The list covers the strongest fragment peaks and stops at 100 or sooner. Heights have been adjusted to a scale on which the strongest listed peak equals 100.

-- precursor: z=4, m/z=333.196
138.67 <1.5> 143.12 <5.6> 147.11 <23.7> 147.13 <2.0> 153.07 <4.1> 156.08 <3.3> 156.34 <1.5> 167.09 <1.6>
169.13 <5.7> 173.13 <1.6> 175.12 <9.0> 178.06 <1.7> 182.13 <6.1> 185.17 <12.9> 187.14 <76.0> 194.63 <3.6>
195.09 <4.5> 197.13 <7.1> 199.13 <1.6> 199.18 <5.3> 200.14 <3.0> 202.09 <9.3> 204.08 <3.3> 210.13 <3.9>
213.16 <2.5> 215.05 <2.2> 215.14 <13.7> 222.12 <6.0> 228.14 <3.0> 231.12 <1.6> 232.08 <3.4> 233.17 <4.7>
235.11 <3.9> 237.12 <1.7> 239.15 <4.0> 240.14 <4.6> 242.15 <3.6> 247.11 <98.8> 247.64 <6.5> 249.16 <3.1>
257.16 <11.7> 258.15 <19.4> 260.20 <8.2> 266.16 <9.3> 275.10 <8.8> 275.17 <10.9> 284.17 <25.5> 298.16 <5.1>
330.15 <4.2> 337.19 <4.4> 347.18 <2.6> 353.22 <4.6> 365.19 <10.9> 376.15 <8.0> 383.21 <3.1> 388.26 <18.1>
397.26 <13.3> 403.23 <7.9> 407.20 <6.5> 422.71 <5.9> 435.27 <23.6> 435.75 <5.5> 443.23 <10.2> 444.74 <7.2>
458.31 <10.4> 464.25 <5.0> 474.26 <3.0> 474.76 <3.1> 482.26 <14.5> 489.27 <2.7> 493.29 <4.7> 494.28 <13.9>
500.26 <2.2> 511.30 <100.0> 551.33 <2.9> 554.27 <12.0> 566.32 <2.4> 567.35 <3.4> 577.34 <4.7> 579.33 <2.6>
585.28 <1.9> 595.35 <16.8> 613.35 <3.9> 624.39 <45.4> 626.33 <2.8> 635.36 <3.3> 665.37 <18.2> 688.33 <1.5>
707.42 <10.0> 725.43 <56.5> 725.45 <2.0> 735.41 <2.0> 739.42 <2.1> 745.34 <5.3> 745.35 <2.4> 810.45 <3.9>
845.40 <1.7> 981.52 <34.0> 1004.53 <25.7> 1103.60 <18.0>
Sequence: ILVGHALHNDLK (90%)
PTMs: none; Bonds covered: 9 of 11; Protein: RNA exonuclease 4 (REXO4, Q9GZR2); Protein's organism: Homo sapiens; Precursor neutral mass: 1328.755 Da
Fragment ions:
- y1, 147.11
- a2, 199.18
- y2, 260.20
- y8^2+, 474.26
- y8^2+ isotope, 474.76
- y4, 489.27
- y5, 626.33
- y6, 739.42
- y7, 810.45
- y9, 1004.53
- y10, 1103.60

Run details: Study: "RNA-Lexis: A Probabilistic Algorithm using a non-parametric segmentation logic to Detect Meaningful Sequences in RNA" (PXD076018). Derived from Homo sapiens. Digested with trypsin. The mass spectrometer was Orbitrap Exploris 480. Fragment peaks have been charge-reduced to 1+ wherever their charge could be determined.